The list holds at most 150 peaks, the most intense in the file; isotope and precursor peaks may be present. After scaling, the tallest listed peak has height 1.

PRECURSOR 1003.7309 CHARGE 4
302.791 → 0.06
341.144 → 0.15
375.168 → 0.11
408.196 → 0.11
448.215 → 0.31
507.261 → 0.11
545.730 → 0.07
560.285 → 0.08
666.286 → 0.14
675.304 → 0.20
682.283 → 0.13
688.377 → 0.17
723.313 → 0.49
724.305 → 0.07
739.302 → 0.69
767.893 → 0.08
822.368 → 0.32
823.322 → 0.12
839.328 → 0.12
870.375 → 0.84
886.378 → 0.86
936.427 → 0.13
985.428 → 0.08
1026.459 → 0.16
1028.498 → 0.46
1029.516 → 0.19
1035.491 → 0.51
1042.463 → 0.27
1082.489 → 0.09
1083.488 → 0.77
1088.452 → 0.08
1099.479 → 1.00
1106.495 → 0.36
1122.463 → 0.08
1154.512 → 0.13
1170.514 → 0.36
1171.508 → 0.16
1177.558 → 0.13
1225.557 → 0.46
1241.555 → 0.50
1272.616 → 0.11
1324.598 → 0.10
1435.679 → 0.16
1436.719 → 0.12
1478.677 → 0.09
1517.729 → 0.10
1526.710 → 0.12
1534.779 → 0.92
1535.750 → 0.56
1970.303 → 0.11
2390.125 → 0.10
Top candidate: LGFQNKPDQPFYVPYNTMTDLSTLAAGGVFGSM[+15.9949]GSER (85%)
PTMs: oxidation on M33; Calculated mass: 4010.8819 Da; Error: +3.1 ppm; Matched intensity: 56%; Bond coverage: 16 of 36; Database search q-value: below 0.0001; Taxon: Sordaria macrospora; Measured neutral mass: 4010.894 Da; Residues whose order the peaks leave open: L1-N5, P7-Q9, P10-F11, P14-M18, T19-L24, S32-M33, G34-R37
Labelled peaks: 341.144 [int PDQ], 375.168 [int PYN], 448.215 [y4], 507.261 [int PFYV], 560.285 [b5], 675.304 [y7-CH4SO], 682.283 [y6], 688.377 [b6], 739.302 [y7], 767.893 [b13 2+], 822.368 [y8-CH4SO], 886.378 [y8], 936.427 [y19 2+], 985.428 [y9], 1028.498 [b9], 1042.463 [y10], 1099.479 [y11], 1170.514 [y12], 1171.508 [y12 isotope], 1177.558 [y13-CH4SO], 1241.555 [y13], 1272.616 [b11], 1435.679 [b12], 1517.729 [b13-NH3], 1534.779 [b13]

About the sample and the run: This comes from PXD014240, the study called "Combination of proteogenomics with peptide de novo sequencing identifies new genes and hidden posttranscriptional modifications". The sample derives from Sordaria macrospora. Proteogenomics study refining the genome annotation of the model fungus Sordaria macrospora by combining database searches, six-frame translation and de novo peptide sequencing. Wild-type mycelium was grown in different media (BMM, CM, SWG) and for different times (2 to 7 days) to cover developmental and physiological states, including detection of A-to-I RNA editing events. Protein cleavage by trypsin.